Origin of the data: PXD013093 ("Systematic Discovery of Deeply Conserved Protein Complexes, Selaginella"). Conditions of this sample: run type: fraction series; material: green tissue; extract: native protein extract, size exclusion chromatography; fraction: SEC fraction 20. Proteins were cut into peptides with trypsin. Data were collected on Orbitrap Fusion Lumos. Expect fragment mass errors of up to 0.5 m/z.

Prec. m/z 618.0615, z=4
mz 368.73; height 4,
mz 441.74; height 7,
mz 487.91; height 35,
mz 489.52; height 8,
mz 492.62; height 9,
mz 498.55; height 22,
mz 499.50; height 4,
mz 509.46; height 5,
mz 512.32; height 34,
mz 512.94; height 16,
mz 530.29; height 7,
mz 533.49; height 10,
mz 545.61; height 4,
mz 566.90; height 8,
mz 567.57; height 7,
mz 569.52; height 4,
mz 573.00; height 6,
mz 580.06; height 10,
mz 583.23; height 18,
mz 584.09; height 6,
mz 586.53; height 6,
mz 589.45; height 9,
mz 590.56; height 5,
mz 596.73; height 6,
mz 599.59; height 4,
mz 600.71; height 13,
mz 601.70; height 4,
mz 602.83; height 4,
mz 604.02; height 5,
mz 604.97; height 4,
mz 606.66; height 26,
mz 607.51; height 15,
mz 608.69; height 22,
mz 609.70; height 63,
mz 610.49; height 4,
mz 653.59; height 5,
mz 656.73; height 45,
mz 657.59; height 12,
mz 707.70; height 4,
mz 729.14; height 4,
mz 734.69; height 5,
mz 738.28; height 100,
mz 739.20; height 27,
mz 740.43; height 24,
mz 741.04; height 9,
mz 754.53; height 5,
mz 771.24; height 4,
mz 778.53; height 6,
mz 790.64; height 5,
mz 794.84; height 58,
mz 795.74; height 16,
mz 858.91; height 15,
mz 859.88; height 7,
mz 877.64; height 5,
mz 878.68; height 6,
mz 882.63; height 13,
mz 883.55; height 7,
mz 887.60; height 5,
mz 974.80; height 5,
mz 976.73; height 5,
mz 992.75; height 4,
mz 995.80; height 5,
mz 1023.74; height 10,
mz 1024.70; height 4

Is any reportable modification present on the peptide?
No.

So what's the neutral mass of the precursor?
Applying (m/z − 1.00728) × 4 yields 2468.217 Da.

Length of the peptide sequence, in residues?
22 residues.

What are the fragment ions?
y9 2+ 533.49; y11 2+ +FV 656.73; y12 2+ +Y 738.28; y12 3+ 492.62; y13 2+ +L 794.84; y14 2+ +Q 858.91; b9 882.63; b10 2+ +L 498.55; b11 2+ +Y 580.06; b9 M+1 883.55

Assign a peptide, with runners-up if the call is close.
HNPGGGSFQLYFVRPDGSQLHR
Confidence in the match: confident, 99%

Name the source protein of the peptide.
Dipeptidylpeptidase IV N-terminal domain-containing protein (SELMODRAFT_187603, D8TDW7), residues 591 to 612; the same sequence is also encoded elsewhere (other genes: 1).